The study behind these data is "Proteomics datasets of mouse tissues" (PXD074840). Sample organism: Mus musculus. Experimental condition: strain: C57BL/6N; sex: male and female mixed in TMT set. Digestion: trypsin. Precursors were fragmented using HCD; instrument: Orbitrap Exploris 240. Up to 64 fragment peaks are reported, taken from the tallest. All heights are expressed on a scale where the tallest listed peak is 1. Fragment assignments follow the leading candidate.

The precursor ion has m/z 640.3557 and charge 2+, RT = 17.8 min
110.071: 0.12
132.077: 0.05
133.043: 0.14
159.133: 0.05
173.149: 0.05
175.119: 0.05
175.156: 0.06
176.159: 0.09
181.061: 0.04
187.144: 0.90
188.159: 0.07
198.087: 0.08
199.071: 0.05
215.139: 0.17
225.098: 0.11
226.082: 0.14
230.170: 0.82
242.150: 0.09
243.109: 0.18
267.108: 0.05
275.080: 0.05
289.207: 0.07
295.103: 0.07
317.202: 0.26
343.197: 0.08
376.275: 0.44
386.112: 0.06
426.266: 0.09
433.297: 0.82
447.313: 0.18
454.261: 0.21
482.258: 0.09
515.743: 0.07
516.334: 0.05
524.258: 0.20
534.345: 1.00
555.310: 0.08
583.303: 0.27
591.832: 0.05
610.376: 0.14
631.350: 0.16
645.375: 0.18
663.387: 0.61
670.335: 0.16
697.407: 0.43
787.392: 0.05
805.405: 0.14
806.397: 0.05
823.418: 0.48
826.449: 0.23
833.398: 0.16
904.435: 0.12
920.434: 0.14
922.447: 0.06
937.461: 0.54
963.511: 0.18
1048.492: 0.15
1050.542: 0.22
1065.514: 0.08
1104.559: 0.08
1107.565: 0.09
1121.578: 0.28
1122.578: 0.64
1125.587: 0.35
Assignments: y1 = 376.275 | y2 = 447.313 | y3 = 610.376 | y4 = 697.407 | y5 = 826.449 | y6 = 963.511 | y6^2 = 482.258 | b1 = 317.202 | b2 = 454.261 | b3 = 583.303 | b4 = 670.335 | b5 = 833.398 | b6 = 904.435 | a1 = 289.207 | a2 = 426.266 | a3 = 555.310 | a5 = 805.405 | precursor-H2O^2 = 631.350 | immonium H = 110.071 | tag ion = 230.170
Top candidate: (+229.16)-SHESYAK(+229.16) (near certain)
Calculated mass: 1278.6974 Da | Error: -0.4 ppm | Explained intensity: 33% | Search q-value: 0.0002 | Protein: Sarcosine dehydrogenase, mitochondrial (Sardh, Q99LB7) | Position in protein: 461-467 | Observed mass: 1278.697 Da | Order not shown by the fragments: none